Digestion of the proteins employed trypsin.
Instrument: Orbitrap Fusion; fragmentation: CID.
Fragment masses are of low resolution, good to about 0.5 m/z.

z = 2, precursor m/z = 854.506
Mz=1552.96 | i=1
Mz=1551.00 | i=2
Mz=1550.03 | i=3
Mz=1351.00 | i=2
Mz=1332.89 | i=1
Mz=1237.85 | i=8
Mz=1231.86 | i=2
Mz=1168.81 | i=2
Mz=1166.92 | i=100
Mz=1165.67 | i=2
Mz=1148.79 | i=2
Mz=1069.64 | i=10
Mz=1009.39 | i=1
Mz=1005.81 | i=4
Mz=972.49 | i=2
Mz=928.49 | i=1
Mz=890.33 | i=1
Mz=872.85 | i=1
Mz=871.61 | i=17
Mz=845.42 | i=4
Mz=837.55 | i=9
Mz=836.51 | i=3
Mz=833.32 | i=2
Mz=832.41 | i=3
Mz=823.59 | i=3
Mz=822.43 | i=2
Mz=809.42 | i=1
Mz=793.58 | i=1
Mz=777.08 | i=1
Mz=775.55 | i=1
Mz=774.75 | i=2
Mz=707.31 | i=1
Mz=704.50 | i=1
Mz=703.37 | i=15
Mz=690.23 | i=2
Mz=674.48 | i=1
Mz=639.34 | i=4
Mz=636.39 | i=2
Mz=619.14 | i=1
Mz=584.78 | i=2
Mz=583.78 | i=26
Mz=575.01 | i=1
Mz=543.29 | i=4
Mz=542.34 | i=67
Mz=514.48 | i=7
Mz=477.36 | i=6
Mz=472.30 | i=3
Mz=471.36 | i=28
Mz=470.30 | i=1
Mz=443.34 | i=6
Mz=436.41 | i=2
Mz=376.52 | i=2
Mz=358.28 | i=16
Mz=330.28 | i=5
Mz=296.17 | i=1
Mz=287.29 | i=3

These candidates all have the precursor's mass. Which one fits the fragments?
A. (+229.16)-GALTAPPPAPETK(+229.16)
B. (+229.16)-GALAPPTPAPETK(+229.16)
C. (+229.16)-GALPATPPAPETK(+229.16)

B
Compare the matched b and y ions: 16 for A, 22 for B and 18 for C.

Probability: 0.99
Fragment annotation:
287.29,b1
330.28,a2
358.28,b2
376.52,y1
443.34,a3
471.36,b3
472.30,b3 13C
477.36,y2
514.48,a4
542.34,b4
543.29,b4 13C
583.78,y9(2+)
639.34,b5
703.37,y4
704.50,y4 13C
837.55,b7
845.42,prec-H2O(2+)
871.61,y6
972.49,y7
1005.81,b9
1069.64,y8
1166.92,y9
1237.85,y10